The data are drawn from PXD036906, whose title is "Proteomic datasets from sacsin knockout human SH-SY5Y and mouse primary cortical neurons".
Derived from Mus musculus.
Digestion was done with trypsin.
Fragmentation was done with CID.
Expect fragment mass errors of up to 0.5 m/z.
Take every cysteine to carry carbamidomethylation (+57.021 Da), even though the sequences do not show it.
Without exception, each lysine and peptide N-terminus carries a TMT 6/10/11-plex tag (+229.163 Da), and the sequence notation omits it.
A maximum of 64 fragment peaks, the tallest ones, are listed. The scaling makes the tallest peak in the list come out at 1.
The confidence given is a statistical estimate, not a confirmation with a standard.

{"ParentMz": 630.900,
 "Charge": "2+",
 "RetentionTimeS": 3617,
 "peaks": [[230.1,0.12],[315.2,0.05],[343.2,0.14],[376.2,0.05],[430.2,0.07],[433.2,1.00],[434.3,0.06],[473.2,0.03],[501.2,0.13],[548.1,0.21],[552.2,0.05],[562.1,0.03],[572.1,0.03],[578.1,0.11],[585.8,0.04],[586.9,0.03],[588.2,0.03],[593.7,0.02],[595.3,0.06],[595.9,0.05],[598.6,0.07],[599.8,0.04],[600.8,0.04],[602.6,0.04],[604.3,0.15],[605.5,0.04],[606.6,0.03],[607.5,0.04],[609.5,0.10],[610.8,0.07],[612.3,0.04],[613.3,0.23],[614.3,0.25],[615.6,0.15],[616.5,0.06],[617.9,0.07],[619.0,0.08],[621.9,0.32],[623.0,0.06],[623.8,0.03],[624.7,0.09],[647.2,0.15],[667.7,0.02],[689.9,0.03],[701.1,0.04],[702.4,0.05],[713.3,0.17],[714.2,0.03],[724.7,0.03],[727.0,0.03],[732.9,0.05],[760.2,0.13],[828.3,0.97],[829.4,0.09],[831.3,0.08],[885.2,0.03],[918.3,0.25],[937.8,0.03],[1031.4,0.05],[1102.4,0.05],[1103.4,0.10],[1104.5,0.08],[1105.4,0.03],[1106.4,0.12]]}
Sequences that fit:
- LSALVDGK | weak, 50%
- ISALVDGK | weak, 50%
Precursor neutral mass: 1259.785 Da
Peak assignments, taking the likeliest candidate: {"y1": 376.2, "y2": 433.2, "y3": 548.1, "y4": 647.2, "y5": 760.2, "y6": 831.3, "y7": 918.3, "b1": 343.2, "b2": 430.2, "b3": 501.2, "b4": 614.3, "b5": 713.3, "b6": 828.3, "b7": 885.2, "a3": 473.2, "parent-H2O(2+)": 621.9, "y2 13C": 434.3, "b5 13C": 714.2, "b6 13C": 829.4}